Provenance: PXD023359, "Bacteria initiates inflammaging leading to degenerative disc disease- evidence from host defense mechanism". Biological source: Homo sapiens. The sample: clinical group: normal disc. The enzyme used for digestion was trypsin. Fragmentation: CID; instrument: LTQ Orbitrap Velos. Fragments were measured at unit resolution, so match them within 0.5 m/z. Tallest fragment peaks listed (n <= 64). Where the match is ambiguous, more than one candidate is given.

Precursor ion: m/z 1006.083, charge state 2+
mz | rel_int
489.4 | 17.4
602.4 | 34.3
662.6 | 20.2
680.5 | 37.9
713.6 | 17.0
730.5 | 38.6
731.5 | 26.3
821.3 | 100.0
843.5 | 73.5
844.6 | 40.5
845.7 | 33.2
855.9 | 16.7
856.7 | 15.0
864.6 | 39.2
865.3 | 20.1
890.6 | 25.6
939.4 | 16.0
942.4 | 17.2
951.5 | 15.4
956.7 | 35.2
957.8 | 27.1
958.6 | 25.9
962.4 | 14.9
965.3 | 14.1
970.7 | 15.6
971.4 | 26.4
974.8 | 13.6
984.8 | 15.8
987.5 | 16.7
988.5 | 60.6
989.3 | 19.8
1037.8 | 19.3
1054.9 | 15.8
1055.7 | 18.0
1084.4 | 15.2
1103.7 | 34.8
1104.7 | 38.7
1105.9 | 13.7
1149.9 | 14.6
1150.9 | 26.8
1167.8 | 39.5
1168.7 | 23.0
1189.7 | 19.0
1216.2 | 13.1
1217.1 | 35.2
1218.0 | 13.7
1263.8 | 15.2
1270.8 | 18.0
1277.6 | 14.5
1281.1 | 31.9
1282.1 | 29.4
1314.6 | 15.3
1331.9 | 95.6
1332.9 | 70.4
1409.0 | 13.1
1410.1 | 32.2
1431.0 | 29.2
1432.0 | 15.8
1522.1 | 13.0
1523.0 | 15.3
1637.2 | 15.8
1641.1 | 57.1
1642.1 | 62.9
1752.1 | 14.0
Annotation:
m/z 489.4: y4
m/z 602.4: y5 +L
m/z 730.5: y6 +Q
m/z 843.5: y7 +L
m/z 956.7: y8 +I
m/z 1103.7: y9 +F
m/z 1217.1: y10 +L
m/z 1331.9: y11 +N(deam)
m/z 1431.0: y12 +V
m/z 1641.1: y14 +PL
m/z 821.3: y14++
m/z 864.6: y15++ +S
m/z 680.5: b7
m/z 1055.7: b10 +N(deam)LF
m/z 1410.1: b13 +ILQ
m/z 1523.0: b14 +L
m/z 1637.2: b15 +N
m/z 713.6: y6-NH3
m/z 662.6: b7-H2O
m/z 890.6: b9-H2O
m/z 1037.8: b10-H2O
m/z 1150.9: b11-H2O
m/z 1263.8: b12-H2O
m/z 844.6: y7 M+1
m/z 957.8: y8 M+1
m/z 1218.0: y10 M+1
m/z 1332.9: y11 M+1
m/z 1432.0: y12 M+1
m/z 1642.1: y14 M+1
First choice: GLLSPLVN(deam)LFILQLNNNK 80% or GLLSPLVNLFILQ(deam)LNNNK 10%
Protein: Chondroadherin (CHAD, O15335) | Observed mass: 2010.151 Da